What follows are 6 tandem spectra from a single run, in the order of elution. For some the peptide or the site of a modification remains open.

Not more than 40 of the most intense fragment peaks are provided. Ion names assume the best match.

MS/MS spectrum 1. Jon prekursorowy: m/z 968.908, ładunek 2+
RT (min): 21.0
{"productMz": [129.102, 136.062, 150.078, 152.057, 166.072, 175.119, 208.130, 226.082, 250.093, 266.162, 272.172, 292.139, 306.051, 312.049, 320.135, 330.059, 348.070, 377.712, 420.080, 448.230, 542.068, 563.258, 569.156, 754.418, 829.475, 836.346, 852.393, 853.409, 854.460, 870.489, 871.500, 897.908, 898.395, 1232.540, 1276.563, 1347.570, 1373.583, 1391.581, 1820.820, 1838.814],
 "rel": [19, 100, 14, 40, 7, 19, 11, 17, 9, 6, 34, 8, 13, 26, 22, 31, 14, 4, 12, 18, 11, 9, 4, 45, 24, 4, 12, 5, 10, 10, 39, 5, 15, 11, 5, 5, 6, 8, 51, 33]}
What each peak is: 175.119 y1; 272.172 y2; 320.135 b3; 448.230 b4; 563.258 b5; 836.346 b8; 292.139 a3
First choice: [Gln->pyro-Glu]-QAHKDSGETQASSSTS[Phospho]PR (prob. 50%); alternatively [Gln->pyro-Glu]-QAHKDSGETQASS[Phospho]STSPR (prob. 10%); alternatively [Gln->pyro-Glu]-QAHKDSGETQASSS[Phospho]TSPR (prob. 10%); alternatively [Gln->pyro-Glu]-QAHKDSGETQAS[Phospho]SSTSPR (prob. 10%)
Observed mass: 1935.801 Da

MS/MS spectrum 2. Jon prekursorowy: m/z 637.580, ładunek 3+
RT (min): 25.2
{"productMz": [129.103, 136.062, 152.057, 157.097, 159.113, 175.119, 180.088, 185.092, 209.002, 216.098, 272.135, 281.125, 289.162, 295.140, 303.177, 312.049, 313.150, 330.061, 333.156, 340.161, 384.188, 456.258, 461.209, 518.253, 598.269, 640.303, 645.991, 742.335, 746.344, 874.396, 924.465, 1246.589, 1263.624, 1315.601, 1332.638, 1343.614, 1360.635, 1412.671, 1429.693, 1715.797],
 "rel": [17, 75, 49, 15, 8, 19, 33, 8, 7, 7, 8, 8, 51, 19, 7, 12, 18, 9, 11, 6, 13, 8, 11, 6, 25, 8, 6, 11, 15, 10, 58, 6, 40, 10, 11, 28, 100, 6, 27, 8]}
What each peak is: 175.119 y1; 303.177 y2; 746.344 y6; 874.396 y7
First choice: S[Phospho]VS[Phospho]HGSNHAQNAEEQR (prob. 40%); alternatively S[Phospho]VSHGS[Phospho]NHAQNAEEQR (prob. 25%); alternatively SVS[Phospho]HGS[Phospho]NHAQNAEEQR (prob. 25%)
Protein: Protein PRRC2C (Prrc2c, Q3TLH4) | Taxon: Mus musculus | Observed mass: 1909.718 Da

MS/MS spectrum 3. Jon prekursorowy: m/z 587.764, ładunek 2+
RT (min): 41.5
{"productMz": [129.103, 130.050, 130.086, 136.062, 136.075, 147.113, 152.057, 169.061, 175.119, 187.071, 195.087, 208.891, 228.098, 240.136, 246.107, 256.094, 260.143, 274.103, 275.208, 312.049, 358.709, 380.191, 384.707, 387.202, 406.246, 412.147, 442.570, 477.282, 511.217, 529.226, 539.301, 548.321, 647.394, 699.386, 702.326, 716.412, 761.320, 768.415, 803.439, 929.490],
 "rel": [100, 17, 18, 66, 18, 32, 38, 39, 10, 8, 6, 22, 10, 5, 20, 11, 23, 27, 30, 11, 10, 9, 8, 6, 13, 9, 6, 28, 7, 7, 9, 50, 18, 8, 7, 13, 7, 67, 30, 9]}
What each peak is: 147.113 y1; 275.208 y2; 406.246 y3; 477.282 y4; 548.321 y5; 647.394 y6; 130.050 b1; 187.071 b2; 274.103 b3; 129.103 y1-H2O; 130.086 y1-NH3; 716.412 y7-H3PO4; 358.709 y7-H3PO4^2; 803.439 y8-H3PO4; 169.061 b2-H2O; 256.094 b3-H2O; 529.226 b6-H3PO4; 246.107 a3; 260.143 internal-MK
First choice: [Acetyl]-SGSSS[Phospho]VAAMKK (prob. 98%)
Protein: Guanine nucleotide-binding protein G(I)/G(S)/G(O) subunit gamma-5 (Gng5, Q80SZ7) | Taxon: Mus musculus | Observed mass: 1173.513 Da

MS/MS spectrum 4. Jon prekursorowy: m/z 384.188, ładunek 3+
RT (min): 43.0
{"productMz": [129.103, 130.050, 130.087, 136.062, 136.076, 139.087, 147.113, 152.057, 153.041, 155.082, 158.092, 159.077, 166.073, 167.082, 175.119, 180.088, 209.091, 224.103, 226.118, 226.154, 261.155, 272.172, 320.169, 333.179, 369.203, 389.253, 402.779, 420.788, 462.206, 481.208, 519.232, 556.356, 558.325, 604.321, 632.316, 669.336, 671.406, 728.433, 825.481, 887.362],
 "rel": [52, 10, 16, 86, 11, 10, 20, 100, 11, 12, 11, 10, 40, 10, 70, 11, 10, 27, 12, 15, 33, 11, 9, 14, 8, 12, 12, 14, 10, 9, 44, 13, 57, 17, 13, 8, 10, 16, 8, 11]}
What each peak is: 147.113 y1; 333.179 y3; 558.325 y5; 671.406 y6; 728.433 y7; 825.481 y8; 159.077 b2; 129.103 y1-H2O; 130.087 y1-NH3
First choice: SAS[Phospho]PGLPKGEK (prob. 90%); alternatively S[Phospho]ASPGLPKGEK (prob. 5%)
Observed mass: 1149.542 Da

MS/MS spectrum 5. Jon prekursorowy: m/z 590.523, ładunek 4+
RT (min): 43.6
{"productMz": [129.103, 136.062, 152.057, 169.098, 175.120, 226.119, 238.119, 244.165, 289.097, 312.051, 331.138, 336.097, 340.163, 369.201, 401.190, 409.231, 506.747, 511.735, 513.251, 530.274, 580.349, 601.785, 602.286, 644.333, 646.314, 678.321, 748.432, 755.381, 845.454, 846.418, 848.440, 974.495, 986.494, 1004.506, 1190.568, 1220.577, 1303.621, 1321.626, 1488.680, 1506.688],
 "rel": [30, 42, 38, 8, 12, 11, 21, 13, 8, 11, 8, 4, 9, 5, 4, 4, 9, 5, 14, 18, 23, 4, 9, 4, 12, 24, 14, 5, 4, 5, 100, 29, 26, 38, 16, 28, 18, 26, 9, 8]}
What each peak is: 175.120 y1; 369.201 y3; 848.440 y7; 530.274 b4; 755.381 b6; 1004.506 y9-H3PO4; 1220.577 y11-H3PO4; 1321.626 y12-H3PO4; 1506.688 y14-H3PO4; 513.251 b4-NH3; 340.163 internal-PQN
First choice: KLC[Carbamidomethyl]QPQNATTDSS[Phospho]PPREHGR (prob. 70%); alternatively KLC[Carbamidomethyl]QPQNATTDS[Phospho]SPPREHGR (prob. 15%); alternatively KLC[Carbamidomethyl]QPQNATT[Phospho]DSSPPREHGR (prob. 5%)
Protein: RNA polymerase II elongation factor ELL (Ell, O08856) | Taxon: Mus musculus | Observed mass: 2358.063 Da

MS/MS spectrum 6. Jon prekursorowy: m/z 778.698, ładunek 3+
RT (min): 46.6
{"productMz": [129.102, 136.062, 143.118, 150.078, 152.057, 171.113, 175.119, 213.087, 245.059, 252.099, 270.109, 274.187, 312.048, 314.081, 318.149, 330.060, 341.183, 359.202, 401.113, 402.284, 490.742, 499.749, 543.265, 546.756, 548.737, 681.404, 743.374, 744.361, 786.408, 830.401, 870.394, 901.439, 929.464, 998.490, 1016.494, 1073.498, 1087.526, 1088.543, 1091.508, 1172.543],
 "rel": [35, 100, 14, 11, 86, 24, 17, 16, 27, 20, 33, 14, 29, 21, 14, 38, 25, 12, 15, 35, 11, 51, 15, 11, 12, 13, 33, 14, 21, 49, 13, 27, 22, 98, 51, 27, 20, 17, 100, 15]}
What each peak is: 175.119 y1; 359.202 y3; 743.374 y7; 830.401 y8; 929.464 y9; 1016.494 y10; 1087.526 y11; 171.113 b2; 998.490 y10-H2O; 499.749 y10-H2O^2; 1073.498 y22-H2O^2; 143.118 a2
First choice: VAASGS[Phospho]PGKSSTHASVSPASEPSR (prob. 30%); alternatively VAAS[Phospho]GSPGKSSTHASVSPASEPSR (prob. 20%); alternatively VAASGSPGKSST[Phospho]HASVSPASEPSR (prob. 15%); alternatively VAASGSPGKSS[Phospho]THASVSPASEPSR (prob. 10%)
Observed mass: 2333.072 Da

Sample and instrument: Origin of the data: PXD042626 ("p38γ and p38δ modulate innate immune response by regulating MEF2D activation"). The sample material stems from Mus musculus. Digest: trypsin. Instrument used: Q Exactive HF.